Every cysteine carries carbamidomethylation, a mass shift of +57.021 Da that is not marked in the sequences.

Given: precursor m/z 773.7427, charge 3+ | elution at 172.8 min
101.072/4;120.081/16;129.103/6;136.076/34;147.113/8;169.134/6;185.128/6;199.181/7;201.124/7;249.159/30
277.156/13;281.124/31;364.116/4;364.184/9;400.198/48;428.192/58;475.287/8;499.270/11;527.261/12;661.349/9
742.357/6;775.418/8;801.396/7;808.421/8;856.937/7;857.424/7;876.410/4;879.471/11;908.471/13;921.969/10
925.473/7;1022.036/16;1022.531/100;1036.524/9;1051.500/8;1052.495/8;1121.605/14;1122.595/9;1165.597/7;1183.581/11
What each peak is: Imm-Q = 101.072, Imm-F = 120.081, y1-H2O = 129.103, Imm-Y = 136.076, y1 = 147.113, a2 = 249.159, b2 = 277.156, b3 = 364.184, y4 = 475.287, y6 = 661.349, y14-NH3++ = 742.357, y15++ = 801.396, y7 = 808.421, b16-NH3++ = 856.937, y8 = 879.471, y17++ = 921.969, y19++ = 1022.036, y10 = 1051.500, y10 13C = 1052.495
Possible sequences:
* LYSLLQTQHALGDAFADLSQK [almost certain]
Calculated mass: 2318.1907 Da
Intensity explained: 37%
Backbone bonds with an ion: 10 of 20

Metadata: Sample source (organism): Homo sapiens. Conditions of this sample: material: FFPE prostate tissue; extract: whole cell protein extract; method: super-SILAC spike-in, SAX fractionation, Q Exactive. Dissociation method: HCD.